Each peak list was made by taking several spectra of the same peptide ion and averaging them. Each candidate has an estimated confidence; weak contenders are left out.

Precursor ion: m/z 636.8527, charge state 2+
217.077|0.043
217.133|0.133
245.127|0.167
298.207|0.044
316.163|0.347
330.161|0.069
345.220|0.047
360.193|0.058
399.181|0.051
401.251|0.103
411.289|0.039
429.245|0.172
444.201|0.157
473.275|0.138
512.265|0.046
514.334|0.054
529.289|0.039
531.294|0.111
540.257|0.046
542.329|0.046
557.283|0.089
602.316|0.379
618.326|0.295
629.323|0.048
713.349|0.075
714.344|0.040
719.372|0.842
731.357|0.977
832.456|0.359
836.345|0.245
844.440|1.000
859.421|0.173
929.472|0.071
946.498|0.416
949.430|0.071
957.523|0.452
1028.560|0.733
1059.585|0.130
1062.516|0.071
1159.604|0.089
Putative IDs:
1) LMALLEELNAR, 0.99
Modifications: none
Molecular formula: C55H97N15O17S
Calculated mass: 1271.6908 Da
Intensity explained: 59%
Peak identities:
217.13 a2
245.13 b2
298.21 ALL internal
316.16 b3
360.19 y3
401.25 a4
429.25 b4
473.28 y4
514.33 a5
542.33 b5
602.32 y5
713.35 y6-18
714.34 y6-18 isotope
731.36 y6
844.44 y7
957.52 y8
1028.56 y9
1159.60 y10

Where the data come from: Derived from Zea mays. Ions fragmented via CID.